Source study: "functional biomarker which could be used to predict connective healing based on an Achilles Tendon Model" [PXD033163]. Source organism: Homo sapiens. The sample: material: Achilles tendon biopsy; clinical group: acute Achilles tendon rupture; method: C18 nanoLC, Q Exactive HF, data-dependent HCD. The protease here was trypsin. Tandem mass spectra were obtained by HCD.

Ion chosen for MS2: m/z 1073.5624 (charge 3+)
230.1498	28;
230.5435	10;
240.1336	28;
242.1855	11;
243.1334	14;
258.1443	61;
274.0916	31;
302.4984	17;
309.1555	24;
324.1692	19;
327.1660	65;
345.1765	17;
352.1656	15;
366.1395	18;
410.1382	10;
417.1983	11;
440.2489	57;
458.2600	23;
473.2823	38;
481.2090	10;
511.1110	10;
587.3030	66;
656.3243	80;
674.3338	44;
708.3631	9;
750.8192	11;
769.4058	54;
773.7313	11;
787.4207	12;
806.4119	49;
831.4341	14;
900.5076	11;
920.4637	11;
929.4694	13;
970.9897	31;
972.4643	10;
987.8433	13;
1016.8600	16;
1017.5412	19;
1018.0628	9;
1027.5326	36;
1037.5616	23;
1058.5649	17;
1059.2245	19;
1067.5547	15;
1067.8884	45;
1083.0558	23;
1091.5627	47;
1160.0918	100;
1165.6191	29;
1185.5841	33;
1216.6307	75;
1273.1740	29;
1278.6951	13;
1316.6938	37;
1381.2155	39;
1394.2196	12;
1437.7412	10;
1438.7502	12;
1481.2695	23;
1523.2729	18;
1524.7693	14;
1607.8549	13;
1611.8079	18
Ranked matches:
- (cam)-LSSLESLLHQLTLDQAARPQETQEGLQR - fair, 75%
Assignments:
1160.0918	y20++
656.3243	b6-H2O
1216.6307	y21++
587.3030	b5
327.1660	b3-H2O
258.1443	b2
440.2489	b4-H2O
769.4058	b7-H2O
806.4119	y14++
1091.5627	y19++
1067.8884	precursor-NH3+++
674.3338	b6
1381.2155	y24++
473.2823	y4
1316.6938	y23++
1027.5326	y18++
1185.5841	y10
970.9897	y17++
1273.1740	y22++
1165.6191	b10
230.1498	a2
240.1336	b2-H2O
458.2600	b4
1083.0558	y19-NH3++
1481.2695	y26++
1037.5616	b9
1017.5412	b18++
1611.8079	y14
345.1765	b3
1016.8600	y27+++
1067.5547	precursor-H2O+++
831.4341	y7
243.1334	LE internal
1607.8549	b14
987.8433	y26+++
1278.6951	b11
787.4207	b7
417.1983	SSLE internal
920.4637	y16++
900.5076	b8
1437.7412	y25++